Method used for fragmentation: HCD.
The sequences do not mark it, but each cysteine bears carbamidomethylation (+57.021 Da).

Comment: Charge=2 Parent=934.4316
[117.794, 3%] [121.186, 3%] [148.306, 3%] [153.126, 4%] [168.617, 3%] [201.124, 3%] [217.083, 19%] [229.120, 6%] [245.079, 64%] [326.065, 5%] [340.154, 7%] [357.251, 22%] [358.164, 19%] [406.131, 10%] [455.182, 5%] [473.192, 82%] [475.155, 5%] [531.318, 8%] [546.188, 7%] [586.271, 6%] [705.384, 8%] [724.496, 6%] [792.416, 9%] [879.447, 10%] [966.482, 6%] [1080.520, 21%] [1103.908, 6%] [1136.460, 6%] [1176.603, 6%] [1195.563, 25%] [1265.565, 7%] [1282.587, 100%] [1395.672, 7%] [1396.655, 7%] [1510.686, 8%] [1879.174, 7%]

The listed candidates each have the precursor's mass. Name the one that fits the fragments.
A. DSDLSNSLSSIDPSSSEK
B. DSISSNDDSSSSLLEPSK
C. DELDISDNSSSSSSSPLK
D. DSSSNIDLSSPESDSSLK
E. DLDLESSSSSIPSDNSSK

Pick C, DELDISDNSSSSSSSPLK.

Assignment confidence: very high
What each peak is: 357.251 is y3+, 531.318 is y5+, 705.384 is y7+, 792.416 is y8+, 879.447 is y9+, 966.482 is y10+, 1080.520 is y11+, 1195.563 is y12+, 1282.587 is y13+, 1395.672 is y14+, 1510.686 is y15+, 245.079 is b2+, 358.164 is b3+, 473.192 is b4+, 586.271 is b5+, 1265.565 is y13-NH3+, 340.154 is b3-H2O+, 455.182 is b4-H2O+, 217.083 is a2+, 201.124 is int IS, 229.120 is int LD